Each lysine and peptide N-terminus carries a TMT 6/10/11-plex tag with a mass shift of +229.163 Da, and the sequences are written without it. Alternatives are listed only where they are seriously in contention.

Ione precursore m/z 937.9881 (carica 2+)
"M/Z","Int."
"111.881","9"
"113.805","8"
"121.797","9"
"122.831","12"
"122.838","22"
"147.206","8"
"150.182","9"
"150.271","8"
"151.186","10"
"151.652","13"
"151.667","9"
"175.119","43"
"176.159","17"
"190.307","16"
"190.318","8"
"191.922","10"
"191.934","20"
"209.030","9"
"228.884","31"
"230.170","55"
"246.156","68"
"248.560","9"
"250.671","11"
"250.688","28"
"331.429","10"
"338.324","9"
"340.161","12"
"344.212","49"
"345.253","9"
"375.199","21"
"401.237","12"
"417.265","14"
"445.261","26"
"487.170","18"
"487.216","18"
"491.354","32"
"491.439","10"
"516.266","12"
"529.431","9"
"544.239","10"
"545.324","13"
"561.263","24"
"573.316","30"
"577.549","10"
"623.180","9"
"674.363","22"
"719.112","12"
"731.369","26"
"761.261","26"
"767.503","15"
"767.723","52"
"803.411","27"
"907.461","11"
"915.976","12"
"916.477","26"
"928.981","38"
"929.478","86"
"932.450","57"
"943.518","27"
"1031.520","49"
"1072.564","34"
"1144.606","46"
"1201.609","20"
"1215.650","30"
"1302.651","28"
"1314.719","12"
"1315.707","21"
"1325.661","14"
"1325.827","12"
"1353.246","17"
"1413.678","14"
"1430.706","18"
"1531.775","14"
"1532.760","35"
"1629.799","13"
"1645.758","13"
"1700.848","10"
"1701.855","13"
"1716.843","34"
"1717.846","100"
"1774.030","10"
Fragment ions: 175.12 is y1 +R | 246.16 is y2 +A | 375.20 is y3 +E | 561.26 is y5 +GE | 731.37 is y7 +AV | 943.52 is y9 +VI | 1072.56 is y10 +E | 1201.61 is y11 +E | 1302.65 is y12 +T | 1430.71 is y13 +Q | 1531.78 is y14 +T | 344.21 is b1 +N | 445.26 is b2 +T | 573.32 is b3 +Q | 674.36 is b4 +T | 803.41 is b5 +E | 932.45 is b6 +E | 1031.52 is b7 +V | 1144.61 is b8 +I | 1215.65 is b9 +A | 1314.72 is b10 +V | 1629.80 is b13 +GEE | 1700.85 is b14 +A | 487.22 is y4-NH3 | 544.24 is y5-NH3 | 1413.68 is y13-NH3 | 417.27 is a2 | 545.32 is a3 | 928.98 is parent-H2O(2+) | 929.48 is parent-NH3(2+) | 230.17 is intact tag | 1701.86 is b14+i
Putative peptide: NTQTEEVIAVGEEAR (confidence 0.99)
Mods: only the fixed ones
Calculated mass: 1873.9584 Da
Intensity explained: 53%
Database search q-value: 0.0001
Protein match: Cell shape-determining protein MreB (mreB, A0AAP8LX40)
Protein positions: 38-52
Organism: Lacticaseibacillus rhamnosus
Neutral mass: 1873.962 Da

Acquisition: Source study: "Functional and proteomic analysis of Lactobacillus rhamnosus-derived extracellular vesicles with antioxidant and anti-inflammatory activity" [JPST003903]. Material from Lacticaseibacillus rhamnosus was analysed. Recorded for this sample: strain: BS-Pro-8 (KCTC 15876BP); material: bacterial vesicles (extracellular vesicles and cell-derived vesicles, pooled); method: TMT 6-plex, nano-LC C18, Orbitrap Exploris 480; tmt channels: extracellular vesicles and cell-derived vesicles. The sample was digested using trypsin. The method of fragmentation was HCD.